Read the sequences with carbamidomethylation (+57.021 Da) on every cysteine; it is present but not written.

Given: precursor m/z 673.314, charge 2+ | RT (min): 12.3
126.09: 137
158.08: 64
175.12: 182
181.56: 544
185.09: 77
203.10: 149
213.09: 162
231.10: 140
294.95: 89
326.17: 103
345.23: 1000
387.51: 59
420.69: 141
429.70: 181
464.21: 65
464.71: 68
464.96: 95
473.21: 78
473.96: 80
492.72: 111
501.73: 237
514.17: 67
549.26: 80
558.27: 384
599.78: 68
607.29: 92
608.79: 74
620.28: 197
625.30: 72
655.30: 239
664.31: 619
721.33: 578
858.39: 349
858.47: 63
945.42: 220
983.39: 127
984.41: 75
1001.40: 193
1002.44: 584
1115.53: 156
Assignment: ETLGSHTCDK(+42.01)R
Match confidence: 0.99
Modified residues: acetylation on K10
Molecular formula: C53H88N18O21S
Calculated mass: 1344.6092 Da
Intensity explained: 83%
Backbone bonds with an ion: 9 of 10
Taxon: Saccharomyces cerevisiae
Stretches of unproven order: C8-D9
Assigned peaks:
126.09: 137 immonium K(ac)-17
158.08: 64 unassigned
175.12: 182 y1
181.56: 544 unassigned
185.09: 77 unassigned
203.10: 149 a2
213.09: 162 b2-18
231.10: 140 b2
294.95: 89 unassigned
326.17: 103 b3-18
345.23: 1000 y2
387.51: 59 unassigned
420.69: 141 y6-18^2+
429.70: 181 y6^2+
464.21: 65 y7-18^2+
464.71: 68 y7-18^2+ iso1
464.96: 95 unassigned
473.21: 78 y7^2+
473.96: 80 unassigned
492.72: 111 y8-18^2+
501.73: 237 y8^2+
514.17: 67 HTCD internal
549.26: 80 y9-18^2+
558.27: 384 y9^2+
599.78: 68 y10-18^2+
607.29: 92 b6-18
608.79: 74 y10^2+
620.28: 197 y4
625.30: 72 b6
655.30: 239 unassigned
664.31: 619 precursor-18^2+
721.33: 578 y5
858.39: 349 y6
858.47: 63 unassigned
945.42: 220 y7
983.39: 127 b9-18
984.41: 75 unassigned
1001.40: 193 b9
1002.44: 584 y8
1115.53: 156 y9

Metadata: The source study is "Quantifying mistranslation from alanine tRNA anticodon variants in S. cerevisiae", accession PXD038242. The sample originates from Saccharomyces cerevisiae. The sample: material: cells; medium: medium lacking leucine and uracil. Cleavage enzyme: trypsin. Acquisition details: instrument Orbitrap Eclipse, fragmentation HCD.